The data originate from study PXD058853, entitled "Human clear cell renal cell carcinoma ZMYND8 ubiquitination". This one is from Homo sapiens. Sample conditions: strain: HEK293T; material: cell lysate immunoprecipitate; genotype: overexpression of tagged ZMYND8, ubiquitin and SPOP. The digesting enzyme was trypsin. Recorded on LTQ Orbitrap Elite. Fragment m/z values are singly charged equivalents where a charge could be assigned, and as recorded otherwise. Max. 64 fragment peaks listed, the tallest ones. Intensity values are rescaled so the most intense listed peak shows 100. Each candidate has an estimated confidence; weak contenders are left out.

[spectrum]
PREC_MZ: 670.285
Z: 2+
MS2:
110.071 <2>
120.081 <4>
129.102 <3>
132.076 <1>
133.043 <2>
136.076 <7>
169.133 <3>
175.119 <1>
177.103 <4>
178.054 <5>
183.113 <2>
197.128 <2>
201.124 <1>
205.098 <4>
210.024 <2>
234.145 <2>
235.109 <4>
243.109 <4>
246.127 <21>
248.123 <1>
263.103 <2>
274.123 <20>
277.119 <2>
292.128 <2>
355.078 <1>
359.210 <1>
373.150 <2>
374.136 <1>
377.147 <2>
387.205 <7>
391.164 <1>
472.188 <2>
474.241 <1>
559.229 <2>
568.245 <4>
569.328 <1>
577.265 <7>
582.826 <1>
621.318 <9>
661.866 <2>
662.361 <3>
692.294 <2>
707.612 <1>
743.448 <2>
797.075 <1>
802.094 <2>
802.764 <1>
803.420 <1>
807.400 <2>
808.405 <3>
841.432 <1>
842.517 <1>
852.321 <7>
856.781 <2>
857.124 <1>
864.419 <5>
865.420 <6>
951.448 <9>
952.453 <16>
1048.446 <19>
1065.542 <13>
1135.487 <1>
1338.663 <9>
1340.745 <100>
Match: GFSPVC[Carbamidomethyl]DPMDSK - 99%
Monoisotopic mass: 1338.5584 Da | Explained intensity: 24% | Source protein: Multivesicular body subunit 12A (MVB12A, Q96EY5) | Position in protein: 85-96 | Specificity: one end was not made by the enzyme
Annotation: 274.123 [b3-H2O], 1048.446 [y9], 577.265 [y5], 852.321 [y7], 177.103 [a2], 568.245 [y10^2+], 205.098 [b2], 120.081 [imm(F)], 129.102 [y1-H2O], 234.145 [y2], 559.229 [y10-H2O^2+], 292.128 [b3], 133.043 [imm(C(cam))], 692.294 [y6], 472.188 [internal-PVC[Carbamidomethyl]D], 1135.487 [y10]